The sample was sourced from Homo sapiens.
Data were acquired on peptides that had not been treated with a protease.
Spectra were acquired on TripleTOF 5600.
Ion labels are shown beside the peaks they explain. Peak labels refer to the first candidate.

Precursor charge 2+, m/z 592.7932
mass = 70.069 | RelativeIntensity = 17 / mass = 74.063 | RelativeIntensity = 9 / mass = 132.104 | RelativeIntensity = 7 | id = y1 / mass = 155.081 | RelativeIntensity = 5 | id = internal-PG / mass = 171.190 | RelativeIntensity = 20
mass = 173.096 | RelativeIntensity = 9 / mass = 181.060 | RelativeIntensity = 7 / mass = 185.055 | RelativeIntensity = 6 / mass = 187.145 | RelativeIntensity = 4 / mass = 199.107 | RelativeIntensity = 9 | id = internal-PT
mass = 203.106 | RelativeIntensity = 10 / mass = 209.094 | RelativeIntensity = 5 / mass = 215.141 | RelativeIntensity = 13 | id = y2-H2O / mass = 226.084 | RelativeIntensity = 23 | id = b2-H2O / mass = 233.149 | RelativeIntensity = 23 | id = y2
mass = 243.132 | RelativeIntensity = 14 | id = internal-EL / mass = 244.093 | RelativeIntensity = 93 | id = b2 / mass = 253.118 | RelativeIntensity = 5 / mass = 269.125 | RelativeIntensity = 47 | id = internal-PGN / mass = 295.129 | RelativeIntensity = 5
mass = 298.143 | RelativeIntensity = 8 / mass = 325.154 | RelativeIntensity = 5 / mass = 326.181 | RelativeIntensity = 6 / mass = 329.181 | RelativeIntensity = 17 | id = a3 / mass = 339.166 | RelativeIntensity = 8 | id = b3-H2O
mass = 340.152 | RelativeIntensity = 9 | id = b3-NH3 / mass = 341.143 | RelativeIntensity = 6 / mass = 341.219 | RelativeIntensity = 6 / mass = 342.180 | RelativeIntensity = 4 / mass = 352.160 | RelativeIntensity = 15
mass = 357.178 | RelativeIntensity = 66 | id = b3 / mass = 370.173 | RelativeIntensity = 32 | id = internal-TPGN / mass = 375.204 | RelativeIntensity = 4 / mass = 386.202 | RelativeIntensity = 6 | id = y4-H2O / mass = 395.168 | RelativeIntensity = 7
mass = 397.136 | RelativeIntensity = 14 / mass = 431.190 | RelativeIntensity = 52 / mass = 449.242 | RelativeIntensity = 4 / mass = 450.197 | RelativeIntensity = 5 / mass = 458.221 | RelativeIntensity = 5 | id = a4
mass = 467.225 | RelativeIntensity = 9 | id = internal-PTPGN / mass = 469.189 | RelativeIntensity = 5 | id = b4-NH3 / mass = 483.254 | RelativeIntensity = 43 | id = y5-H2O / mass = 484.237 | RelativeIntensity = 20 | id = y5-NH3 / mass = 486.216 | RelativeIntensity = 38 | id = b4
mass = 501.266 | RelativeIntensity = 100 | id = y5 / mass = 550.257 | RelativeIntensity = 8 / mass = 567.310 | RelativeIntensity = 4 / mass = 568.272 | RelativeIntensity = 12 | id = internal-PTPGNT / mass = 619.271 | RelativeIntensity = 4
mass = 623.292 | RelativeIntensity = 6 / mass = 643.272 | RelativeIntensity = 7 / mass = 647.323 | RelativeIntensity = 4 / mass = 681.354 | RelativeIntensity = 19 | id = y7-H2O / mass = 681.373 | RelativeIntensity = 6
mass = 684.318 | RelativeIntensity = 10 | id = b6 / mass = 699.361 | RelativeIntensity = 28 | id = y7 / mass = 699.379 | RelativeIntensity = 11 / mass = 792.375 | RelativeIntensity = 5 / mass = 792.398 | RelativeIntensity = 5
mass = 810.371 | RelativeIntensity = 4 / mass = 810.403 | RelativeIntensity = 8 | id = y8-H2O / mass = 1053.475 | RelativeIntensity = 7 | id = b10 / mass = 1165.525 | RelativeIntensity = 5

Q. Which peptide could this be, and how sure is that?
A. NELEPTPGNTL
Confidence in the match: very strong, 99%

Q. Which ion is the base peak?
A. m/z 501.266 is due to y5, that is, the last 5 residues (PGNTL), charge 1+.

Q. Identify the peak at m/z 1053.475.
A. That's b10 at m/z 1053.475, in other words the first 10 residues (NELEPTPGNT), charge 1+.

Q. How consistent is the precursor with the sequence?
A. The calculated m/z is 592.7933, so the error is -0.2 ppm.